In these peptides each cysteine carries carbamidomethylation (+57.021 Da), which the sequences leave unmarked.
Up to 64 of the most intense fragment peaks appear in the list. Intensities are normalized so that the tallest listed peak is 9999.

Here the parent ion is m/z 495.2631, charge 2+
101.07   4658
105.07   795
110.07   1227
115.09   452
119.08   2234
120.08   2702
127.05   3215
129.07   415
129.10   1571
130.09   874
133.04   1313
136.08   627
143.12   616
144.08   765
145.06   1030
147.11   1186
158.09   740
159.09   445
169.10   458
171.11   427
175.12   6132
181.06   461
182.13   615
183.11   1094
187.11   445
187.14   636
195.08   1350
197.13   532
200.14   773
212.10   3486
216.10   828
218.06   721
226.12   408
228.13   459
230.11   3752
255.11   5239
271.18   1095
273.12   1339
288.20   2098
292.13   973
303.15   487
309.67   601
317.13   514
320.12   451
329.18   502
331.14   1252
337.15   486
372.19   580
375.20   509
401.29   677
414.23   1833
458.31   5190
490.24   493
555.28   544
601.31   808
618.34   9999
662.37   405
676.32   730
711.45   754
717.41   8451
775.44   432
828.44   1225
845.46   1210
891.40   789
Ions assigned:
y1	175.12
y2	288.20
y3	401.29
y4	458.31
y5	618.34
y5 2+	309.67
y6	717.41
y7	845.46
b1	145.06
b2	273.12
b3	372.19
y1-NH3	158.09
y2-NH3	271.18
y5-NH3	601.31
y7-NH3	828.44
b2-H2O	255.11
GI-CO internal	143.12
GI internal	171.11
QV-CO internal	200.14
CG internal	218.06
QV internal	228.13
VCG internal	317.13
CGI internal	331.14
immonium Q	101.07
immonium C(cam)	133.04
Candidate: (+43.01)-TQVCGILR
Estimated probability: 99%
Modifications: carbamylation on the N-terminus
Elemental formula: C40H72N14O13S
Calculated monoisotopic mass: 988.5124 Da
Error: -0.8 ppm
Share of listed intensity explained: 59%
Stretches of unproven order: none

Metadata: The biological material was derived from Homo sapiens. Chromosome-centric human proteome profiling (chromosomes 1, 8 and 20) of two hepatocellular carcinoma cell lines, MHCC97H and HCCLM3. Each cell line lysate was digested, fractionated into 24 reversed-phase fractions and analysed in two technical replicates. Conditions of this sample: run type: fraction series; strain: HCCLM3; material: cells; health: hepatocellular carcinoma; method: Q Exactive, data-dependent LC-MS/MS. The technique used to fragment the peptides was HCD.